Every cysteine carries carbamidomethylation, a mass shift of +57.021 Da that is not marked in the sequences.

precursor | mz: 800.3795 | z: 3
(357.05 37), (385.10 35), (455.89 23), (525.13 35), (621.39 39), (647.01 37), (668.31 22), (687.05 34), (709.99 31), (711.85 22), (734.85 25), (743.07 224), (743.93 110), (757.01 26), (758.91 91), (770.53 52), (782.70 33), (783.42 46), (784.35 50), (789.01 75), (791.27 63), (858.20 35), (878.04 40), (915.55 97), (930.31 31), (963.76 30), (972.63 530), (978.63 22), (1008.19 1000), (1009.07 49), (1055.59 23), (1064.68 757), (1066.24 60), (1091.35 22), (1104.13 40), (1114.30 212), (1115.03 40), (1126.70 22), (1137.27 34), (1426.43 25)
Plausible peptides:
* ATVIANDVVEFTDEDYNRGDR (prob. 0.90)
PTMs: none
Matched intensity: 74%
Source protein: Ferrous iron transport protein B (C8U37_10876, A0A2T5IL21)
Position in protein: 205-225
Species: Trichococcus patagoniensis
Observed mass: 2398.117 Da
Interpreted peaks:
385.10,b4
668.31,b7-NH3
743.07,y19^3
758.91,y12^2
784.35,b8
858.20,y14^2
915.55,y15^2
972.63,y16^2
1008.19,y17^2
1064.68,y18^2
1104.13,b20-H2O^2
1114.30,y19^2

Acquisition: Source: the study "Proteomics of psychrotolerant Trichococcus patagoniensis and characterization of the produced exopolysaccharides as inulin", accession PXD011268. Sample source (organism): Trichococcus patagoniensis. Experimental condition: strain: DSM 18806T; material: cells; treatment: growth at 0 °C; extract: French press lysate, in-gel tryptic digest; fraction: gel slice b. Protein digestion was performed with trypsin. Data were collected with CID fragmentation on LTQ Orbitrap. Fragments were measured at unit resolution, so match them within 0.5 m/z.